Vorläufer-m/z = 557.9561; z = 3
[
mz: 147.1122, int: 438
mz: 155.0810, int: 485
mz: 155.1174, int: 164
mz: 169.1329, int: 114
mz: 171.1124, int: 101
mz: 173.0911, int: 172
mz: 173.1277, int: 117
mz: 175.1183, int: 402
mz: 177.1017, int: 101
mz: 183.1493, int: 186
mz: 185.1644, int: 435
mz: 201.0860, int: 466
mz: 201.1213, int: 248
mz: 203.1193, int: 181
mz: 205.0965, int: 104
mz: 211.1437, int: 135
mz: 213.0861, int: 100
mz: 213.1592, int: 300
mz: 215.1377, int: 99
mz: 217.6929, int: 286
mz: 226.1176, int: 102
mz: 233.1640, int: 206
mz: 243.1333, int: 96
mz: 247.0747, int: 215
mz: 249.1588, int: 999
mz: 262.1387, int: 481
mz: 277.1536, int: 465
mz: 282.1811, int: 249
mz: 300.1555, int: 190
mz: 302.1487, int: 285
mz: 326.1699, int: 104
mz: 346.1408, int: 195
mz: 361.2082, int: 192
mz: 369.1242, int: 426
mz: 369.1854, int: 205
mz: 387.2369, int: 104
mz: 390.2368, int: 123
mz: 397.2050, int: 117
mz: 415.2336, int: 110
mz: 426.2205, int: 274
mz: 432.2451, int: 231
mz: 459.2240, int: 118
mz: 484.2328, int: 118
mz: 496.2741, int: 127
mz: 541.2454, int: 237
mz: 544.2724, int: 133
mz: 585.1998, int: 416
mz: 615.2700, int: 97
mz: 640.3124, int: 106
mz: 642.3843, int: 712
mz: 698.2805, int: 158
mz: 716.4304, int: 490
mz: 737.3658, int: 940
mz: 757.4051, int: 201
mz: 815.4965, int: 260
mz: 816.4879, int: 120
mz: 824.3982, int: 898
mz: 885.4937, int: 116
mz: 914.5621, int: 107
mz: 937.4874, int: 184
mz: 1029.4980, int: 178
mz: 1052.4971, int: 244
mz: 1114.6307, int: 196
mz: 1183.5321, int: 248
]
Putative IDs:
1. YILVMDISPVDNHR - 99%
Modifications: none; Elemental formula: C74H118N20O22S; Precursor mass error: +0.9 ppm; Share of listed intensity explained: 31%; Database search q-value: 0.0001; Protein's organism: Homo sapiens
Annotated peaks: y1 = 175.1183, y3 = 426.2205, y4 = 541.2454, y5 = 640.3124, y6 = 737.3658, y6²⁺ = 369.1854, y7 = 824.3982, y8 = 937.4874, b2 = 277.1536, b3 = 390.2368, a2 = 249.1588, int(VMD) = 346.1408, int(LVMD) = 459.2240

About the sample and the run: Organism(s): Homo sapiens. Sample details: material: cells; extract: streptavidin pull-down of biotinylated proteins. Digest: trypsin. For these measurements the instrument was Q Exactive HF. The software merged each recognised isotope cluster into one peak at charge 1.